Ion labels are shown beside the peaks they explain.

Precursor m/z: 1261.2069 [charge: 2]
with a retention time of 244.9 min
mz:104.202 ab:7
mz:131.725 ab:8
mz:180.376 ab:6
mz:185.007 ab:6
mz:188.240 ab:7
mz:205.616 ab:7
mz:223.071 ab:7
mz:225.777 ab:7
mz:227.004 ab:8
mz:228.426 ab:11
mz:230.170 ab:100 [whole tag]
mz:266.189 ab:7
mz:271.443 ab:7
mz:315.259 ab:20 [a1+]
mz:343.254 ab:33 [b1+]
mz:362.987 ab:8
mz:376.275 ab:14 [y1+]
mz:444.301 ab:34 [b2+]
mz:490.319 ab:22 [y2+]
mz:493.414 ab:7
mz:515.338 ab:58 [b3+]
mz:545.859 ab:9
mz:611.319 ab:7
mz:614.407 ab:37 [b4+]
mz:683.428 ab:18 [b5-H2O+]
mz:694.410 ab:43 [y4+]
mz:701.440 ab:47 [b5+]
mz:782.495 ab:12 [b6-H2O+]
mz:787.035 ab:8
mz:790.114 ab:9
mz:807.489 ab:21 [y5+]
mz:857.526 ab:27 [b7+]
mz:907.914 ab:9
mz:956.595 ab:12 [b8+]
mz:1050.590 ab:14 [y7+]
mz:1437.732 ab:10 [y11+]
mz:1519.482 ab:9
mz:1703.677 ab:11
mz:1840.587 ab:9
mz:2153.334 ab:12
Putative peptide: [+229.1629]-LTAVSVGVQGSGWGWLGFNK[+229.1629] (high, 99%)
Modified residues: a TMT 6/10/11-plex tag on the N-terminus and a TMT 6/10/11-plex tag on K20
Elemental formula: C112[13C]8H183N27[15N]2O30
Matched intensity: 74%
Bond coverage: 13 of 19
Order not fixed by the main ion series: V6-G7, G10-W13, G14-W15, G17-F18

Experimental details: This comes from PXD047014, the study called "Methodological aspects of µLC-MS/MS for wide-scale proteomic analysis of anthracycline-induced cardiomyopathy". Species of origin: Oryctolagus cuniculus. LV myocardium lysed in SDC/urea, TCEP/MMTS, acetone precipitation, Lys-C/trypsin digestion, TMT 10-plex labelling and pooling, high-pH reversed-phase fractionation, microflow (HALO C18, 1 mm) or nanoflow LC on Q Exactive Plus, positive mode MS2. Peptides were generated by digestion with trypsin. Precursor fragmentation: HCD.